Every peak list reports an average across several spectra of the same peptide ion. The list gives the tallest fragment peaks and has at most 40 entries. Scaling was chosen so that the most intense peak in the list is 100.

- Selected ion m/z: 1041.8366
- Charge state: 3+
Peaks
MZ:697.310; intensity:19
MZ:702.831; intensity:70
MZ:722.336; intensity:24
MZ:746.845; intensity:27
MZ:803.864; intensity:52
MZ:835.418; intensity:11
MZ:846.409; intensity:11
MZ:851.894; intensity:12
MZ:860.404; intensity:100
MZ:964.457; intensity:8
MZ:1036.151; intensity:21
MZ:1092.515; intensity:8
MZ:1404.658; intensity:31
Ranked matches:
1. WLGPHGSDC(cam)GIVNVNIPTNGAEIGGAFGGEK | fairly high
Order not fixed by the main ion series: W1-N13, P17-N19, G20-A21, G24-K31
Annotated peaks:
697.310 b(13)++
702.831 y(15)++
722.336 y(8)
746.845 b(14)++
803.864 b(15)++
835.418 y(9)
851.894 b(16)-NH3++
860.404 b(16)++
964.457 y(10)
1036.151 parent-NH3+++
1092.515 y(12)
1404.658 y(15)

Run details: The sample was obtained from Zea mays. Fragmentation by CID.